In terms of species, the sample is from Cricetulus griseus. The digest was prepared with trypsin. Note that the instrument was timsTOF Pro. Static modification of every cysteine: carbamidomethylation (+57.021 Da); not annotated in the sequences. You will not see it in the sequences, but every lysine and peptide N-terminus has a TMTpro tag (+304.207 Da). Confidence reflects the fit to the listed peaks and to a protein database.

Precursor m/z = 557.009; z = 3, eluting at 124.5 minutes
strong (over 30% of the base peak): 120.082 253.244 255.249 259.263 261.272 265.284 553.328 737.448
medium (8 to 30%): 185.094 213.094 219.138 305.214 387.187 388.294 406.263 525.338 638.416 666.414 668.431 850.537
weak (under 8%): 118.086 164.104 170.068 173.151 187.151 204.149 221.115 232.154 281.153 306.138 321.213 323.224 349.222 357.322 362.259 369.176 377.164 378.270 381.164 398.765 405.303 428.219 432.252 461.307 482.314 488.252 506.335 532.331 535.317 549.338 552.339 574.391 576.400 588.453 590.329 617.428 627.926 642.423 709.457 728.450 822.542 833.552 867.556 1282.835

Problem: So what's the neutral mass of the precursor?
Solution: 1668.005 Da, i.e. (m/z − 1.00728) × 3.

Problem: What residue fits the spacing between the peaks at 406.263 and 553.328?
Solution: A residue mass of 147.068, that of phenylalanine (F), matches the observed gap of 147.065.

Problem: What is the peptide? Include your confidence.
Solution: TFIAIKPDGV (almost certain, 99%)

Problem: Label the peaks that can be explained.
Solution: 118.086 is y(1) | 120.082 is immonium F | 305.214 is cleaved tag | 369.176 is y(4)-H2O | 378.270 is a(1) | 387.187 is y(4) | 406.263 is b(1) | 525.338 is a(2) | 535.317 is b(2)-H2O | 553.328 is b(2) | 617.428 is int(AIK) | 638.416 is a(3) | 666.414 is b(3) | 709.457 is a(4) | 737.448 is b(4) | 822.542 is a(5) | 850.537 is b(5) | 1282.835 is b(6)

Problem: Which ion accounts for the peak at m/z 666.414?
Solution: Identity of m/z 666.414: b(3) - the first 3 residues (TFI), charge 1+.